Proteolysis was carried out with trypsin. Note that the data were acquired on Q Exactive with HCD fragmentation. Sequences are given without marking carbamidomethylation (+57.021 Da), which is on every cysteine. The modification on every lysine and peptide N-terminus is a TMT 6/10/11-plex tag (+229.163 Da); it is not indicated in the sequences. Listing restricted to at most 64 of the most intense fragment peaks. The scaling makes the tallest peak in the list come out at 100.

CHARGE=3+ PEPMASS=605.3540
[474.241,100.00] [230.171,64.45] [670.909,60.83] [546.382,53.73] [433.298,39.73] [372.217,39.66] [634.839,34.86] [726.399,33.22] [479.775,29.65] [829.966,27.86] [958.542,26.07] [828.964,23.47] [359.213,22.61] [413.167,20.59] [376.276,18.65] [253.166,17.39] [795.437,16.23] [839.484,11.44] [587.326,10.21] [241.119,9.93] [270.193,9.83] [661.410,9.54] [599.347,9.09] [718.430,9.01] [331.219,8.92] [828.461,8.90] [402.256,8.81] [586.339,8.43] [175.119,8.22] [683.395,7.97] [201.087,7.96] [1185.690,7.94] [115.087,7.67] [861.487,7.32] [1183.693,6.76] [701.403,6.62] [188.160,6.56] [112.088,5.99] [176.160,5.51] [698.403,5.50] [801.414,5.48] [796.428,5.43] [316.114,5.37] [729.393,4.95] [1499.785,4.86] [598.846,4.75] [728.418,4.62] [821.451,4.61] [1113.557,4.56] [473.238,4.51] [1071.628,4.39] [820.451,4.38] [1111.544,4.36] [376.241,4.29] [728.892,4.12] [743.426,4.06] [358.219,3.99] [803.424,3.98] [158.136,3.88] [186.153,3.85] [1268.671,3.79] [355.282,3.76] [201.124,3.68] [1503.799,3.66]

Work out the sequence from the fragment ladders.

With m/z 605.3540 and charge 3+, the precursor has a neutral mass of 1813.040 Da.

From a start of water plus a proton (19.018), the y ions read from the C-terminal end:
y1 376.276: +357.258 = K(+229.16)
y2 433.298: +57.022 = G
y3 546.382: +113.084 = L/I
y4 661.410: +115.028 = D
y5 718.430: +57.020 = G
y6 861.487: +143.057 = E(+14.02)
y7 958.542: +97.055 = P
y8 1071.628: +113.086 = L/I
From the last y ion to the whole peptide (MH+): 742.42 = a gap that this step does not resolve

b series | from N-terminus | start H+ (1.007):
b1 359.213: +358.206 = E with the terminal +229.16
b2 474.241: +115.028 = D
b3 587.326: +113.085 = L/I
b4 743.426: +156.100 = R
b(n) 1268.671: +525.245 = a gap that this step does not resolve
The whole peptide (MH+ - H2O) lies 527.37 above the last b ion, matching a gap that this step does not resolve

Match: EDLRLPE[Methyl]GDLGK, calculated mass 1813.035 Da. The mass differences alone cannot distinguish L from I.

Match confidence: 90%
Annotation:
m/z 112.088: Imm-R-NH3
m/z 201.087: int(E[Methyl]G)
m/z 230.171: whole tag
m/z 241.119: int(PE[Methyl])
m/z 270.193: int(LR)
m/z 316.114: int(E[Methyl]GD)
m/z 331.219: a1
m/z 359.213: b1
m/z 372.217: b4++
m/z 376.276: y1
m/z 413.167: int(PE[Methyl]GD)
m/z 433.298: y2
m/z 474.241: b2
m/z 479.775: y7++
m/z 546.382: y3
m/z 587.326: b3
m/z 599.347: prec-H2O+++
m/z 634.839: b9++
m/z 661.410: y4
m/z 670.909: y10++
m/z 701.403: y5-NH3
m/z 718.430: y5
m/z 726.399: b4-NH3
m/z 728.418: y11++
m/z 743.426: b4
m/z 839.484: b5-NH3
m/z 861.487: y6
m/z 958.542: y7
m/z 1071.628: y8
m/z 1268.671: b9